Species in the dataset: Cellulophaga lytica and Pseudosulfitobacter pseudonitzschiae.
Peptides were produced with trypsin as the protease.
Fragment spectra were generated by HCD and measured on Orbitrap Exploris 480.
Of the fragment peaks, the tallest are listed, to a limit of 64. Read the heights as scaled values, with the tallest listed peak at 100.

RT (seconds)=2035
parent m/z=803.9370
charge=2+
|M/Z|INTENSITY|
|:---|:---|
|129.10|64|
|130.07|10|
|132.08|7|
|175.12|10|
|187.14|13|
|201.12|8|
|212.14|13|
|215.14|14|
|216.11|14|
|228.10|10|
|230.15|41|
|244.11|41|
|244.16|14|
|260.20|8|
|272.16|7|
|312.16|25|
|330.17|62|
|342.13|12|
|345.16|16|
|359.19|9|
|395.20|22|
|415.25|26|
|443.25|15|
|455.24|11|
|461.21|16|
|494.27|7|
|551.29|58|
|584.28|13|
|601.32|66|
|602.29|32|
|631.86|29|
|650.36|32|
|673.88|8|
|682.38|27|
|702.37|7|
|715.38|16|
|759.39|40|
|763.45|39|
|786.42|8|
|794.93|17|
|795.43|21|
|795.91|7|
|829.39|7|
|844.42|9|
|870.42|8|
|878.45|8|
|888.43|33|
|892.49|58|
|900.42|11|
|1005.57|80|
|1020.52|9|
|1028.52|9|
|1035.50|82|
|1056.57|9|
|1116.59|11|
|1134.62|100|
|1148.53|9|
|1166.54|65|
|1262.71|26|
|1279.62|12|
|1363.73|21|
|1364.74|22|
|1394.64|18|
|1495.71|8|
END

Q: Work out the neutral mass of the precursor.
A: Applying (m/z − 1.00728) × 2 yields 1605.859 Da.

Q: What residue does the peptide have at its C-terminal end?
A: Arginine (R).

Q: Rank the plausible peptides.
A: GWTKELELVGVGYR
How sure: confident, 99%

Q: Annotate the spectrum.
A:
175.12 → y1
212.14 → int(TK-18)
216.11 → a2
230.15 → int(TK)
244.11 → b2
345.16 → b3
359.19 → int(TKE)
395.20 → y3
455.24 → b4-18
494.27 → y4
551.29 → y5
584.28 → b5-18
602.29 → b5
631.86 → y11^2+
650.36 → y6
682.38 → y12^2+
715.38 → b6
763.45 → y7
794.93 → p-18^2+
795.43 → p-17^2+
844.42 → b7
892.49 → y8
1005.57 → y9
1056.57 → b9
1134.62 → y10
1262.71 → y11
Apparently also in the isolation window: ITDIMFEGTPEDLK [z=2] - b2 215.14, y2 260.20, b3 330.17, b4 443.25, y5 601.32, y6 702.37, y7 759.39, y8 888.43, y9 1035.50, y10 1166.54, y11 1279.62, y12 1394.64